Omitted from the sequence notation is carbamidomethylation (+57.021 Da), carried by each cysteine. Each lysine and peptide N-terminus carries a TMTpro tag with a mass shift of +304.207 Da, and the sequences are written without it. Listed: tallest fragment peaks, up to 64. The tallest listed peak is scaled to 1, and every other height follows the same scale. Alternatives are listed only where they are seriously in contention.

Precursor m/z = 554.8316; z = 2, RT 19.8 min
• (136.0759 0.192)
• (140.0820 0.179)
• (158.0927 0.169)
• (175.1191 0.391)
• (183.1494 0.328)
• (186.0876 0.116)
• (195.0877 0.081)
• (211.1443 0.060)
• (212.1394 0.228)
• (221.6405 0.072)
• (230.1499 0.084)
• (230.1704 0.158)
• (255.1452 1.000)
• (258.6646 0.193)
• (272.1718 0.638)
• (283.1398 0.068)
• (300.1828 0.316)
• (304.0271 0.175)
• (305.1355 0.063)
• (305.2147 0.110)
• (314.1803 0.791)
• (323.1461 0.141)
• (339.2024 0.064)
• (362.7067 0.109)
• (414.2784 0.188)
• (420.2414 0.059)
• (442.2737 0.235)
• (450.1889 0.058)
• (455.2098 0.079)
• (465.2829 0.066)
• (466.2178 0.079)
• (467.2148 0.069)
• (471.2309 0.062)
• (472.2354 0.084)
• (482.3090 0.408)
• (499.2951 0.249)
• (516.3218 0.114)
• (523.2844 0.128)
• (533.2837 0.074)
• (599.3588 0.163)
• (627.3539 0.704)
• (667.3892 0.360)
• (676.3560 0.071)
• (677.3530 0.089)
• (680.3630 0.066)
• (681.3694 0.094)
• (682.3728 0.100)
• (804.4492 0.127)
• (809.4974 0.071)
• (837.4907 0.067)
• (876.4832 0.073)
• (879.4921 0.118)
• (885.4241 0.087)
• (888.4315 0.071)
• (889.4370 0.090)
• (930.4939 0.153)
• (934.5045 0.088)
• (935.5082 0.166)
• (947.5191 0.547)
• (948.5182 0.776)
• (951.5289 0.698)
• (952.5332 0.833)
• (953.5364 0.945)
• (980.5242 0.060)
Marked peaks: 175.1191 is y1, 272.1718 is y2, 482.3090 is y4, 667.3892 is y6, 442.2737 is b1, 499.2951 is b2, 627.3539 is b3, 362.7067 is b4++, 837.4907 is b5, 158.0927 is y1-NH3, 255.1452 is y2-NH3, 465.2829 is y4-NH3, 414.2784 is a1, 599.3588 is a3, 809.4974 is a5, 283.1398 is internal GQP, 339.2024 is internal QPI, 305.2147 is cleaved tag
Best hit: HGQPIPR (0.99)
PTMs: only the fixed ones; Calculated mass: 1107.6474 Da; Error: +1.2 ppm; Matched intensity: 35%; Cleavages seen: 6 of 6; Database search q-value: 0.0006; Source protein: Phenylalanine-4-hydroxylase (Pah, P04176); Organism: Rattus norvegicus

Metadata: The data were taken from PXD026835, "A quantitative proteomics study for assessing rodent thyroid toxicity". Sample: Rattus norvegicus. Conditions of this sample: strain: Wistar (RjHan:WI), male; material: liver; fraction: 1. Enzyme used for proteolysis: trypsin. The spectra come from Q Exactive HF, and fragmentation was by HCD.